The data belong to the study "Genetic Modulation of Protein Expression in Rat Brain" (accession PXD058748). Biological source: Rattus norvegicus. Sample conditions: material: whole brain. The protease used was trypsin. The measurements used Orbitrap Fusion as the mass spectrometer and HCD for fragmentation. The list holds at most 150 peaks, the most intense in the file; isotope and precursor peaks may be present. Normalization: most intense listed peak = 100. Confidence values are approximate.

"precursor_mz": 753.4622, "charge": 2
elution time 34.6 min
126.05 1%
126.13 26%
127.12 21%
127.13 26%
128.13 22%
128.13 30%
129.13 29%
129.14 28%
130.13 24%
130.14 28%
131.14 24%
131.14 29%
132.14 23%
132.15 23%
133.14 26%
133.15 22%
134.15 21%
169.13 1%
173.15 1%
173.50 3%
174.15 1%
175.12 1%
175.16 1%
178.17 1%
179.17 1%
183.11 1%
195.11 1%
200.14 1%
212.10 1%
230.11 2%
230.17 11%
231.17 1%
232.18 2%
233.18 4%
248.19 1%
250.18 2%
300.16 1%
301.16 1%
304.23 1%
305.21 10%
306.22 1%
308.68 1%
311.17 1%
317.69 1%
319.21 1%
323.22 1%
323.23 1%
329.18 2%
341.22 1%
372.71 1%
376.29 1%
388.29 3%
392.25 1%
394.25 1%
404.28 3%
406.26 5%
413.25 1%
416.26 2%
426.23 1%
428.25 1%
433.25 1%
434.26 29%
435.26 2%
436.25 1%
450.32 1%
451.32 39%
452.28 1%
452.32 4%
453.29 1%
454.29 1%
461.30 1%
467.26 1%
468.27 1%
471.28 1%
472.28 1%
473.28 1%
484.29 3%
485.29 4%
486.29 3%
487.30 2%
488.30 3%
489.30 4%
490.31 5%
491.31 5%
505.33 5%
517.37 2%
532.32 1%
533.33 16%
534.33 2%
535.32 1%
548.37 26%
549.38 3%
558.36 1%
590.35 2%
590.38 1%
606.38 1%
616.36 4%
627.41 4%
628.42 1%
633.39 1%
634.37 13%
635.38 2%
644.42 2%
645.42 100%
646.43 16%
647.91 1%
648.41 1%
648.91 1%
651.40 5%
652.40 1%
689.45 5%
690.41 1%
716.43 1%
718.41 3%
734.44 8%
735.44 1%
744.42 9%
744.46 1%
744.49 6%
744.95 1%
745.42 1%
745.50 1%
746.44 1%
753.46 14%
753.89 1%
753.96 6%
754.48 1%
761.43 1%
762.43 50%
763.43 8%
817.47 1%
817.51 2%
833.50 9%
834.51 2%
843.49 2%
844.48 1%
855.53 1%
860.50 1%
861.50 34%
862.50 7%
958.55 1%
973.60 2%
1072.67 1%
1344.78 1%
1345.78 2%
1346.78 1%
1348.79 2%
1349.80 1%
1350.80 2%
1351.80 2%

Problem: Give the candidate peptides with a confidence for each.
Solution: [TMTpro]-EVTQVPPK[TMTpro], high

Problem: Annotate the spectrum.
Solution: tag reporter (126.13), tag reporter (127.12), tag reporter (127.13), tag reporter (128.13), tag reporter (128.13), tag reporter (129.13), tag reporter (129.14), tag reporter (130.13), tag reporter (130.14), tag reporter (131.14), tag reporter (131.14), tag reporter (132.14), tag reporter (132.15), tag reporter (133.14), tag reporter (133.15), tag reporter (134.15), int PP (195.11), int TQ-H2O (212.10), int TQ (230.11), whole tag (305.21), whole tag 13C (306.22), int VTQ-H2O (311.17), int VTQ (329.18), a1 (406.26), int TQVP (426.23), int VTQV (428.25), b1 (434.26), b1 13C (435.26), y1 (451.32), y1 13C (452.32), a2 (505.33), b2 (533.33), b2 13C (534.33), y2 (548.37), y2 13C (549.38), a3 (606.38), b3-H2O (616.36), y3-H2O (627.41), y3-H2O 13C (628.42), b3 (634.37), b3 13C (635.38), y3 (645.42), y3 13C (646.43), a4 (734.44), a4 13C (735.44), b4-H2O (744.42), prec-H2O++ (744.46), y4 (744.49), prec-NH3++ (744.95), y4 13C (745.50), prec++ (753.46), prec++ 13C (753.96), b4 (762.43), b4 13C (763.43), a5 (833.50), a5 13C (834.51), b5-H2O (843.49), b5-NH3 (844.48), y5-NH3 (855.53), b5 (861.50), b5 13C (862.50), b6 (958.55), y6 (973.60), y7 (1072.67)